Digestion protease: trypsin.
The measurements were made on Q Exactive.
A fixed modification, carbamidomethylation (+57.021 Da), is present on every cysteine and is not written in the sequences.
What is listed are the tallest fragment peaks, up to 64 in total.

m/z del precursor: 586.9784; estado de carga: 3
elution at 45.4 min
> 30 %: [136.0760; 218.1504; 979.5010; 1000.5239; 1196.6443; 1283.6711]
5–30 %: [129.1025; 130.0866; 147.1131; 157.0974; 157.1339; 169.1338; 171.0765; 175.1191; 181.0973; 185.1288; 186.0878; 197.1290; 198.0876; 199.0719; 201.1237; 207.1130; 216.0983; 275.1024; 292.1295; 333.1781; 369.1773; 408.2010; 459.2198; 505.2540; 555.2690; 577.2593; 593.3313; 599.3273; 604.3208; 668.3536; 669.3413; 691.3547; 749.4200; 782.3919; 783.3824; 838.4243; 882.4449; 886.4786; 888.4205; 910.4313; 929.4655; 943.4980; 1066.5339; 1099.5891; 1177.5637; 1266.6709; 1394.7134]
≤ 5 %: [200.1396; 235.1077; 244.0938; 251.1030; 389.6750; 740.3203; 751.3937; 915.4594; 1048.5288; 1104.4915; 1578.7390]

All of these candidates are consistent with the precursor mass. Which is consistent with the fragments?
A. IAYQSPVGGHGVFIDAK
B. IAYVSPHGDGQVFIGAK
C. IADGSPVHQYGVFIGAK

Option: A; peptide: IAYQSPVGGHGVFIDAK.

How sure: very high, 99%
Fragment matches:
136.0760 imm Y
1000.5239 y10
1196.6443 y12
1283.6711 y13
218.1504 y2
157.1339 a2
749.4200 y7
129.1025 y1-H2O
292.1295 internal YQ
185.1288 b2
1099.5891 y11
147.1131 y1
333.1781 y3
593.3313 y5
886.4786 y8
130.0866 y1-NH3
207.1130 internal AY-CO
216.0983 internal QS
169.1338 internal PV-CO
459.2198 b4-NH3
943.4980 y9
1394.7134 y14-NH3
201.1237 y2-NH3
157.0974 internal VG
198.0876 internal QS-H2O
505.2540 internal PVGGHG
197.1290 internal PV
235.1077 internal AY
200.1396 y2-H2O